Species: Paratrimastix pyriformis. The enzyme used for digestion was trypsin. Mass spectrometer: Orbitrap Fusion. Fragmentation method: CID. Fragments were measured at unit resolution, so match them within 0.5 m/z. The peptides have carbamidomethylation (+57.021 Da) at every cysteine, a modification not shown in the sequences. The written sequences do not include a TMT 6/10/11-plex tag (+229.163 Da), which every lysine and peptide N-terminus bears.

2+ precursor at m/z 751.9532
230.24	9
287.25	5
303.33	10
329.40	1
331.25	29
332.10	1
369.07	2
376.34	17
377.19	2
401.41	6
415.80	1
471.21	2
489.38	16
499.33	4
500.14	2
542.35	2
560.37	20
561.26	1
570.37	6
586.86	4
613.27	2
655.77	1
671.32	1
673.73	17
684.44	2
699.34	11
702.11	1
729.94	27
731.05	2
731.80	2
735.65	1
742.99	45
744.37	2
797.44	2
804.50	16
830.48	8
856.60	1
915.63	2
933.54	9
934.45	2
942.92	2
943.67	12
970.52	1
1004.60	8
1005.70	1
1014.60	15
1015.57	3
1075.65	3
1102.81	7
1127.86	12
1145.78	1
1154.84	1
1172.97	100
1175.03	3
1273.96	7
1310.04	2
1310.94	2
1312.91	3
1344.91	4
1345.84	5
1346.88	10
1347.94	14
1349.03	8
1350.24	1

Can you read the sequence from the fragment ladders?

The precursor at m/z 751.9532, charge 2+, has a neutral mass of 1501.892 Da.

From a start of water plus a proton (19.018), the y ions read from the C-terminal end:
y1 376.34: +357.32 = K(+229.16)
y2 489.38: +113.04 = L/I
y3 560.37: +70.99 = A
y4 673.73: +113.36 = L/I
y5 804.50: +130.77 = M
y6 933.54: +129.04 = E
y7 1004.60: +71.06 = A
y8 1075.65: +71.05 = A
y9 1172.97: +97.32 = P
Going from the last y ion to the whole peptide (MH+): 329.93 = T with the terminal +229.16

In the b series, reading runs from the N-terminus and begins at a proton (1.007):
b1 331.25: +330.24 = T with the terminal +229.16
b3 499.33: +168.08 = possibly A + P (order not shown)
b4 570.37: +71.04 = A
b5 699.34: +128.97 = E
b6 830.48: +131.14 = M
b7 943.67: +113.19 = L/I
b8 1014.60: +70.93 = A
b9 1127.86: +113.26 = L/I
From the final b ion to the full peptide (MH+, water subtracted): 357.03 = K(+229.16)

With a calculated mass of 1501.894 Da, TPAAEMLALK is the matched peptide. Caveat: nothing in these steps tells L from I.

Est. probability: 0.99
Marked peaks: 303.33 [a1], 331.25 [b1], 376.34 [y1], 377.19 [y1 M+1], 489.38 [y2], 499.33 [b3], 500.14 [b3 M+1], 560.37 [y3], 561.26 [y3 M+1], 570.37 [b4], 586.86 [y9(2+)], 673.73 [y4], 699.34 [b5], 742.99 [prec-18(2+)], 804.50 [y5], 830.48 [b6], 933.54 [y6], 934.45 [y6 M+1], 943.67 [b7], 1004.60 [y7], 1005.70 [y7 M+1], 1014.60 [b8], 1015.57 [b8 M+1], 1075.65 [y8], 1127.86 [b9], 1172.97 [y9]